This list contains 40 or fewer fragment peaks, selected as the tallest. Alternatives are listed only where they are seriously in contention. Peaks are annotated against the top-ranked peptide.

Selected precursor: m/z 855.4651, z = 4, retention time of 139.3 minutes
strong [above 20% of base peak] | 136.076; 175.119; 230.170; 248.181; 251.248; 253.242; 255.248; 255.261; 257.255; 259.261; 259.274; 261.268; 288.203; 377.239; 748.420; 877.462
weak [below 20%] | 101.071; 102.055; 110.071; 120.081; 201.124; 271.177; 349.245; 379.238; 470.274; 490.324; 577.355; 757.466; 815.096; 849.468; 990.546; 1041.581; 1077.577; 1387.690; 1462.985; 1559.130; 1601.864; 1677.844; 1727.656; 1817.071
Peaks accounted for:
| m/z | ion |
|---|---|
| 288.203 | y(2) |
| 230.170 | intact tag |
| 877.462 | b(6) |
| 175.119 | y(1) |
| 377.239 | b(1) |
| 136.076 | immonium Y |
| 748.420 | b(5) |
| 1077.577 | b(8) |
| 490.324 | b(2) |
| 120.081 | immonium F |
| 349.245 | a(1) |
| 990.546 | b(7) |
| 470.274 | DVVR internal |
| 757.466 | y(6) |
| 577.355 | b(3) |
| 1601.864 | y(15) |
| 101.071 | immonium Q |
| 379.238 | y(6)²⁺ |
| 849.468 | a(6) |
| 271.177 | y(2)-NH3 |
| 102.055 | immonium E |
Leading candidate: (+229.16)-FLSNGELSYGYK(+229.16)TGSAQVSVDVVRDIR
Estimated confidence: 90%
Modified residues: a TMT 6/10/11-plex tag on the N-terminus and a TMT 6/10/11-plex tag on K12 | Chemical formula: C146[13C]8H246N38[15N]2O47 | Precursor error: +0.4 ppm | Intensity explained: 47% | Cleavages seen: 11 of 26 | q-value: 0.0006 | Observed mass: 3417.831 Da | Residues the ladder does not order: N4-G5, Y9-K12, T13-D21, V22-D25

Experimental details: Sample from Mytilus galloprovincialis. Sample details: material: oocytes; multiplexed conditions: seawater control, DMSO 1.5 M, ethylene glycol 1.5 M, each cryoprotectant with flash freezing or monitored slow freezing; fraction: 8. Protease used: trypsin. Mass spectrometer: LTQ Orbitrap Elite.